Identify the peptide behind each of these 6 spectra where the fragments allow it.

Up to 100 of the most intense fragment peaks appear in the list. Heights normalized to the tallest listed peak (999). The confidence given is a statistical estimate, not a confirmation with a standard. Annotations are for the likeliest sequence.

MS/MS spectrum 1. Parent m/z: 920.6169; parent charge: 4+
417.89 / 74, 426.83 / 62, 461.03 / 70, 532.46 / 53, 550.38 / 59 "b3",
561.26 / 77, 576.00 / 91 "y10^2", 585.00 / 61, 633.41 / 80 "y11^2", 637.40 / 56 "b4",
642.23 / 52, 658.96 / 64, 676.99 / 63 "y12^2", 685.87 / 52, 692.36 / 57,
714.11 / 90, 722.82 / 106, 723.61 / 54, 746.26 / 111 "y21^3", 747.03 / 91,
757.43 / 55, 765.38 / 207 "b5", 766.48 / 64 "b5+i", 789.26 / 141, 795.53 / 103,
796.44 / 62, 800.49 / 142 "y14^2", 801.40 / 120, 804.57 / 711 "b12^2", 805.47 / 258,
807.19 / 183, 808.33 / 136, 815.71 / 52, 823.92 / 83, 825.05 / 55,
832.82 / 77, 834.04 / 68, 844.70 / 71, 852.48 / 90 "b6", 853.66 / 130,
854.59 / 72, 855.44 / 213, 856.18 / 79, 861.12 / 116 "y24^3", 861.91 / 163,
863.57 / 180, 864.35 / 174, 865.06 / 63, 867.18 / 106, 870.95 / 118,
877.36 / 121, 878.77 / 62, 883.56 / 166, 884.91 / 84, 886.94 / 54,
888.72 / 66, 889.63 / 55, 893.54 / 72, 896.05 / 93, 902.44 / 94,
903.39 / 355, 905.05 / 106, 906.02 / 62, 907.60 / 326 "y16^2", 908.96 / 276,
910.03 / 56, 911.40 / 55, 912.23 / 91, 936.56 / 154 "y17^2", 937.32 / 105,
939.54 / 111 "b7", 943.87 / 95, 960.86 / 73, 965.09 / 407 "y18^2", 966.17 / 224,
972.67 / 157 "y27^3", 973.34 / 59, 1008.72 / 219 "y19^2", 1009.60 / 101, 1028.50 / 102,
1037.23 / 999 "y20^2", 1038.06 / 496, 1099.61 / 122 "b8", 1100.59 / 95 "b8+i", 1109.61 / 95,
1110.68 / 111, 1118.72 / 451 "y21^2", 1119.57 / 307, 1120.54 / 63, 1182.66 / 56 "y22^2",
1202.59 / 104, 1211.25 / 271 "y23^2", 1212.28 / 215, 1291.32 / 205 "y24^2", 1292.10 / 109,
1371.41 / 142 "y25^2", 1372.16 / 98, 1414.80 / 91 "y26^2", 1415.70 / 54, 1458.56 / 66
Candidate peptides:
- [+304.2071]-TGSSQSSC[+57.0215]C[+57.0215]GQYGSGGSQSC[+57.0215]SN[+0.9840]GQHEYGSC[+57.0215]GR (0.60)
- [+304.2071]-TGSSQSSC[+57.0215]C[+57.0215]GQYGSGGSQSC[+57.0215]SNGQ[+0.9840]HEYGSC[+57.0215]GR (0.05)
- something else (0.35)

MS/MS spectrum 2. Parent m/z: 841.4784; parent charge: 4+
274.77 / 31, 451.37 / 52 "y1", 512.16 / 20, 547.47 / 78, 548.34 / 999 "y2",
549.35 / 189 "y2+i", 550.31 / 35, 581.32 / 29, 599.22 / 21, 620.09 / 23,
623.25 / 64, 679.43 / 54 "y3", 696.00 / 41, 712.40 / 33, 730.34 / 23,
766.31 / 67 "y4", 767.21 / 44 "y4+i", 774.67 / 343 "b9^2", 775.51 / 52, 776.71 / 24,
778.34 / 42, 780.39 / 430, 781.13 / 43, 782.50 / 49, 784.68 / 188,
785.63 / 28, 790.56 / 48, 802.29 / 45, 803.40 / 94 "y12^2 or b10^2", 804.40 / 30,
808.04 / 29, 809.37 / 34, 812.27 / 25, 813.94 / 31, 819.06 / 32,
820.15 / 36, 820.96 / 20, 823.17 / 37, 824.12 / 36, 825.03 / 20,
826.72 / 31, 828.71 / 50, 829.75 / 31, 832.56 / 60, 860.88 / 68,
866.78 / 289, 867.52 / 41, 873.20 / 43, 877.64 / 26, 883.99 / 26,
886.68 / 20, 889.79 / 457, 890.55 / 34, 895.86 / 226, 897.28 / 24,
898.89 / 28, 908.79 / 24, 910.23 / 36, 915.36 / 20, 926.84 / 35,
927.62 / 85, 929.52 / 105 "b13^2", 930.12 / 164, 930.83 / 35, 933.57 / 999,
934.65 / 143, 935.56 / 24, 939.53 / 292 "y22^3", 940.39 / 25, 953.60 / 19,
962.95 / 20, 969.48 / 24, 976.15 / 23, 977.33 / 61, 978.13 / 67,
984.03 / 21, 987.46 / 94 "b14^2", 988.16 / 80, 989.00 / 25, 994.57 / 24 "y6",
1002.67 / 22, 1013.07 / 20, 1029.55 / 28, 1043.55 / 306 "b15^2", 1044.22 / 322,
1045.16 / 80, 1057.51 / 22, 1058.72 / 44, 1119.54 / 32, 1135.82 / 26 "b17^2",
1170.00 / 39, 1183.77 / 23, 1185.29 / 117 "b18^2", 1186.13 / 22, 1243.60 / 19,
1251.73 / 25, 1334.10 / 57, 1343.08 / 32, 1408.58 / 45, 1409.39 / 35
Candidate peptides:
- [+304.2071]-LEGPDVSLK[+304.2071]GPGVDLPSVN[+0.9840]LSMPK[+304.2071] (0.90)
Protein's organism: Homo sapiens

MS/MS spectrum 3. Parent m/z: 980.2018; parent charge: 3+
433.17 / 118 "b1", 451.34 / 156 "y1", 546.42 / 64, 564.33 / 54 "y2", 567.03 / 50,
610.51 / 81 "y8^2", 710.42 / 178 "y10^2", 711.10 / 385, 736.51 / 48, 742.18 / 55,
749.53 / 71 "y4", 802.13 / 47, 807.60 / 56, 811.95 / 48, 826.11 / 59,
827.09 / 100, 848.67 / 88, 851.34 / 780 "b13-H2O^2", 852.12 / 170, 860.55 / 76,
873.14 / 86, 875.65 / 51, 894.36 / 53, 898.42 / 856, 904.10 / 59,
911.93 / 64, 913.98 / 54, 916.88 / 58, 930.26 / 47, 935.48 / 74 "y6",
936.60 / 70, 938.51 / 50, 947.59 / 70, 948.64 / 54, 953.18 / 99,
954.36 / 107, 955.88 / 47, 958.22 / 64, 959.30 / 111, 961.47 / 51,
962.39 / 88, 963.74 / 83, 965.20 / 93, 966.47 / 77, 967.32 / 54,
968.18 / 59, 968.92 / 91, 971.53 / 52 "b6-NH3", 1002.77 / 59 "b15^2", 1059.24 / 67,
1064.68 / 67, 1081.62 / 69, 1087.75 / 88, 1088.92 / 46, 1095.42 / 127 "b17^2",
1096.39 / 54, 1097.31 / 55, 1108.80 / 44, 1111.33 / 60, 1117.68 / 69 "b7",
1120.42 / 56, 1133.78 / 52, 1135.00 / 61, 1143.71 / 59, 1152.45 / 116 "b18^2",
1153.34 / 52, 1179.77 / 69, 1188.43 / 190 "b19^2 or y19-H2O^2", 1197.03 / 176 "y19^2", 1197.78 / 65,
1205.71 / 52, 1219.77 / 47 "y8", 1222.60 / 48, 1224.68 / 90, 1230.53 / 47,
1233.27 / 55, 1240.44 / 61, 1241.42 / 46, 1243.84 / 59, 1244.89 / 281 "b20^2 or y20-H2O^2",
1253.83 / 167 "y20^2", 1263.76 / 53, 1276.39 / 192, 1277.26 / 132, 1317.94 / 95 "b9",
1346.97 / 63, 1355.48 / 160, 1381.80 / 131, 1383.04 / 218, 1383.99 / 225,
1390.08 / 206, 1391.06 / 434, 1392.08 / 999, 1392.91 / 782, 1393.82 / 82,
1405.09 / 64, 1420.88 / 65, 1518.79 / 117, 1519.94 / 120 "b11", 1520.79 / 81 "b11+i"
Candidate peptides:
- [+304.2071]-QISNLQQ[+0.9840]SISDAEQRGENALK[+304.2071] (0.35)
- [+304.2071]-QISNLQ[+0.9840]QSISDAEQRGENALK[+304.2071] (0.20)
- [+304.2071]-QISNLQQSISDAEQ[+0.9840]RGENALK[+304.2071] (0.20)
- [+304.2071]-QISN[+0.9840]LQQSISDAEQRGENALK[+304.2071] (0.15)
Protein's organism: Homo sapiens

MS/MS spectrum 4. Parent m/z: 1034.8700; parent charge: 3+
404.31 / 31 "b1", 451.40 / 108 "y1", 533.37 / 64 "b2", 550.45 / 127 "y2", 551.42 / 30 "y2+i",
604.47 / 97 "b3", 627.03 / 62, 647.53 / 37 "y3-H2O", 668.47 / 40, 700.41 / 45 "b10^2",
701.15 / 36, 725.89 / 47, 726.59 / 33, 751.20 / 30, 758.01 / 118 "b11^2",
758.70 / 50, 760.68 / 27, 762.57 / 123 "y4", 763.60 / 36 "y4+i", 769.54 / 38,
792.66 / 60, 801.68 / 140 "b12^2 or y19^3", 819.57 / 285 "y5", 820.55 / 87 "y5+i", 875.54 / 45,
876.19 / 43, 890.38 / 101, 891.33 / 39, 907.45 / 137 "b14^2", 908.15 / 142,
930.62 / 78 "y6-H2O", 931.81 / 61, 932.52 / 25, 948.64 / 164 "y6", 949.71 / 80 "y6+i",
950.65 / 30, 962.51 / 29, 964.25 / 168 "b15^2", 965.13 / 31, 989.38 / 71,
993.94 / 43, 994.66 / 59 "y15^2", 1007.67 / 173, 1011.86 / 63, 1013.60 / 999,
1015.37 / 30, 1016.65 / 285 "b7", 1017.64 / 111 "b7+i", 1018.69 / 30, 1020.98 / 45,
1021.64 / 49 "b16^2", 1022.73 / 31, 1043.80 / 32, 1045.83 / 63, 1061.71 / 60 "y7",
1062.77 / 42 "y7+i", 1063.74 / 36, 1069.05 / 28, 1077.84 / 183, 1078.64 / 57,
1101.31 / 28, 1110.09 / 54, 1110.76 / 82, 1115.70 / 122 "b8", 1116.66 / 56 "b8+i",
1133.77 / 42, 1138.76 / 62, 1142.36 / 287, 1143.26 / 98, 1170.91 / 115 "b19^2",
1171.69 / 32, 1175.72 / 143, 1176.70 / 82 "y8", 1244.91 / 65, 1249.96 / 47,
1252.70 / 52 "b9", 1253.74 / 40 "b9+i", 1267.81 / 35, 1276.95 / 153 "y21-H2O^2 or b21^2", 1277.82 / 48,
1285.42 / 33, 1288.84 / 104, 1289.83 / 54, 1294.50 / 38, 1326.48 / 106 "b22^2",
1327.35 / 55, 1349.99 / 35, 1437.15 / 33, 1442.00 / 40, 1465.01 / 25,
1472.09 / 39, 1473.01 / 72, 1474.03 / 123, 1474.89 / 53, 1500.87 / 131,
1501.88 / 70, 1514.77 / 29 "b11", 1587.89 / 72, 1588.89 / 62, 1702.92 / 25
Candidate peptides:
- [+304.2071]-VEAPSLDVHM[+15.9949]DSPDIN[+0.9840]IEGPDVK[+304.2071] (0.50)
- [+304.2071]-VEAPSLDVHM[+15.9949]DSPDINIEGPDVK[+304.2071] with an M+1 precursor (0.45)
Protein's organism: Homo sapiens

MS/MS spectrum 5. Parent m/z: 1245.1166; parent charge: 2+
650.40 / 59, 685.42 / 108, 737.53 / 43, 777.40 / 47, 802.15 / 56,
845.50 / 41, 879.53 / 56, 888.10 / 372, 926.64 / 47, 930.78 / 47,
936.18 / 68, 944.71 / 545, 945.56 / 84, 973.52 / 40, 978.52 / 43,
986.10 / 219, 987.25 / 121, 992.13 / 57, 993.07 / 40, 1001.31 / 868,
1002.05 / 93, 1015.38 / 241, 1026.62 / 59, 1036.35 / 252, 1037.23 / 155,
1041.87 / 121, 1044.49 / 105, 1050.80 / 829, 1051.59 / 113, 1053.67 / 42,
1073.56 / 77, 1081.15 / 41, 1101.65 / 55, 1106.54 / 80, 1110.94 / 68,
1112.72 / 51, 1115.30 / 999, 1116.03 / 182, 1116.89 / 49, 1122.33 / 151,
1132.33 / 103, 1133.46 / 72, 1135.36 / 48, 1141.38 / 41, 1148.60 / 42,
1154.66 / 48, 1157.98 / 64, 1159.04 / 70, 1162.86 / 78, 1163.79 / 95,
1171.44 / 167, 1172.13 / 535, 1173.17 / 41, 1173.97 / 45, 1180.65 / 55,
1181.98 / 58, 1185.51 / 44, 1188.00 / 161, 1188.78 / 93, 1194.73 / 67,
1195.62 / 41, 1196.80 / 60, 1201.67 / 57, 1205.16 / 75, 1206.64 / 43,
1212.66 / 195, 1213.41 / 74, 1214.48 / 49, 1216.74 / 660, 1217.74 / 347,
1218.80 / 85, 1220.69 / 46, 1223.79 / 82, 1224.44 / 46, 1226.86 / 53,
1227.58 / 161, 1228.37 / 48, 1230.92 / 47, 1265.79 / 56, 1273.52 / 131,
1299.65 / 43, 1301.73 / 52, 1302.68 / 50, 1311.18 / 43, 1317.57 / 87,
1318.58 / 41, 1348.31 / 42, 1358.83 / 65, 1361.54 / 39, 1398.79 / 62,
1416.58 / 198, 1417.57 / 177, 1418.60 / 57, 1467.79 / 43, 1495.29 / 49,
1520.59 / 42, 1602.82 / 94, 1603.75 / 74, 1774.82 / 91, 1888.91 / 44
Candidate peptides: no reliable match

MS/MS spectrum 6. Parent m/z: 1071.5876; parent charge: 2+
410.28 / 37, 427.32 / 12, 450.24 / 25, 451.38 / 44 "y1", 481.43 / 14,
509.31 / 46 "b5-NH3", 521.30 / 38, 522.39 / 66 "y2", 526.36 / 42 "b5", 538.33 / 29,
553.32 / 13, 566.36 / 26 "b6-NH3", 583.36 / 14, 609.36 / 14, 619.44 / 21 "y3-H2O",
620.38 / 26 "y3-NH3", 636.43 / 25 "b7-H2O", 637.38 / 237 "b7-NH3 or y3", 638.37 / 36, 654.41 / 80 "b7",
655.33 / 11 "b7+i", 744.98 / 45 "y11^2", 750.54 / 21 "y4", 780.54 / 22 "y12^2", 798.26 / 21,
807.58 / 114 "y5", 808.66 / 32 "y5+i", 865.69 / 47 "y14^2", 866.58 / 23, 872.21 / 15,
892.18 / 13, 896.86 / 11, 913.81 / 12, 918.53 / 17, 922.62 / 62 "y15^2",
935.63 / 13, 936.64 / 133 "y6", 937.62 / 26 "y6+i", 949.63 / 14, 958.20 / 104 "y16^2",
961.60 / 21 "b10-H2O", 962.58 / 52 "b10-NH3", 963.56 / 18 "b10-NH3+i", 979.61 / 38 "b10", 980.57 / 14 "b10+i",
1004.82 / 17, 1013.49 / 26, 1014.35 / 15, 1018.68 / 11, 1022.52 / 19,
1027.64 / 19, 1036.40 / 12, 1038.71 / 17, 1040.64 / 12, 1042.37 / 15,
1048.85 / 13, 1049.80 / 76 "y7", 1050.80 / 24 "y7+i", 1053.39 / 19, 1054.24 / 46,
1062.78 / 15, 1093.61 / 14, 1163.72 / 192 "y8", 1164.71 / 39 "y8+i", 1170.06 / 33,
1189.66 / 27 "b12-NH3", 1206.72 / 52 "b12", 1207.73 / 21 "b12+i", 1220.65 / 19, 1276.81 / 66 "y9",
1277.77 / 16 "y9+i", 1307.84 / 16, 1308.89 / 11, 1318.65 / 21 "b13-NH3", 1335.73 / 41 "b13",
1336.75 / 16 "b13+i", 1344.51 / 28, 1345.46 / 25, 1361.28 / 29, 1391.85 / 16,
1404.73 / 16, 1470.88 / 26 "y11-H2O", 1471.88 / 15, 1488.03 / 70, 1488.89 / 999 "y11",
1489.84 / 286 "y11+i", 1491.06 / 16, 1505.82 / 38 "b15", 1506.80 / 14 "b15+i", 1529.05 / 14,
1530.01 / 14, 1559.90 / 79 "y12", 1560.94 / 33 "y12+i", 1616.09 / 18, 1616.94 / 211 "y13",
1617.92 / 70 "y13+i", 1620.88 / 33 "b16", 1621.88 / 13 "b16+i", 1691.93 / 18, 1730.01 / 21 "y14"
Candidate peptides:
- VQANLGAPDINIEGLDAK[+304.2071] (0.99)
Protein's organism: Homo sapiens

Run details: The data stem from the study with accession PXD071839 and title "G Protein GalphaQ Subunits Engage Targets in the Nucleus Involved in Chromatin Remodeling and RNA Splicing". The sample derives from Homo sapiens. Sample conditions: strain: HEK293A; material: cells; extract: streptavidin pulldown of biotinylated proteins; multiplexed conditions: Galphaq(Q209L)-TurboID, Galphaq(wild type)-TurboID, TurboID-CaaX control. Proteins were digested with trypsin. The mass spectrometer used was Orbitrap Fusion, with CID as the fragmentation method. Fragment m/z values are accurate only to about 0.5.